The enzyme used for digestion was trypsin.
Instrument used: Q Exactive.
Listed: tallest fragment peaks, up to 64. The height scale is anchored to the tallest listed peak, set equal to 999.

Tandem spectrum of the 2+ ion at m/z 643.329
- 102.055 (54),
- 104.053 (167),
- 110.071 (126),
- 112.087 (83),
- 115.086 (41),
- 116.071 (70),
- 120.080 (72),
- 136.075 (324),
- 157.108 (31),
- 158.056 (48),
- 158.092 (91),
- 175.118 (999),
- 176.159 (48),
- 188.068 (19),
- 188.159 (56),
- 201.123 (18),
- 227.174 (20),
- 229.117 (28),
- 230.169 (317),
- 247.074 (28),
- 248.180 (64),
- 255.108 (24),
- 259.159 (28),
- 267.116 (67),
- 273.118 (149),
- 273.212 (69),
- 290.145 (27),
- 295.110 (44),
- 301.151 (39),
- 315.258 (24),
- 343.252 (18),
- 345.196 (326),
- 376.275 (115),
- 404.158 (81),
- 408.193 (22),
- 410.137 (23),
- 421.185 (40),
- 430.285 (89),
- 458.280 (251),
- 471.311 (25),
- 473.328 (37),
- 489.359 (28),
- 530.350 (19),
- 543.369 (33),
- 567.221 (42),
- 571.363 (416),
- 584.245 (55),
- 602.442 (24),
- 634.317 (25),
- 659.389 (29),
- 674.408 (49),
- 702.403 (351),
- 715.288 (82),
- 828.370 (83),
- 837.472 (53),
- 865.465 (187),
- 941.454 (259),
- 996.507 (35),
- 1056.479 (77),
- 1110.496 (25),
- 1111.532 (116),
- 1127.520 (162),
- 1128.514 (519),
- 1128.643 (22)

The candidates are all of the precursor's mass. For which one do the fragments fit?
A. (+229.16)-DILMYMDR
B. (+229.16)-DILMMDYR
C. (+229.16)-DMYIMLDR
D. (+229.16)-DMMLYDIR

Answer: A

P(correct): 99%
Assignments: {"104.053": "imm M", "112.087": "imm R-NH3", "136.075": "imm Y", "157.108": "y1-H2O", "158.092": "y1-NH3", "175.118": "y1", "227.174": "internal-IL", "230.169": "cleaved tag", "247.074": "internal-MD", "267.116": "internal-MY-CO", "273.118": "y2-NH3", "290.145": "y2", "295.110": "internal-MY", "345.196": "b1", "404.158": "y3-NH3", "408.193": "internal-LMY", "410.137": "internal-YMD", "421.185": "y3", "430.285": "a2", "458.280": "b2", "543.369": "a3", "567.221": "y4-NH3", "571.363": "b3", "584.245": "y4", "634.317": "precursor-H2O^2", "674.408": "a4", "702.403": "b4", "715.288": "y5", "828.370": "y6", "837.472": "a5", "865.465": "b5", "941.454": "y7", "996.507": "b6", "1111.532": "b7"}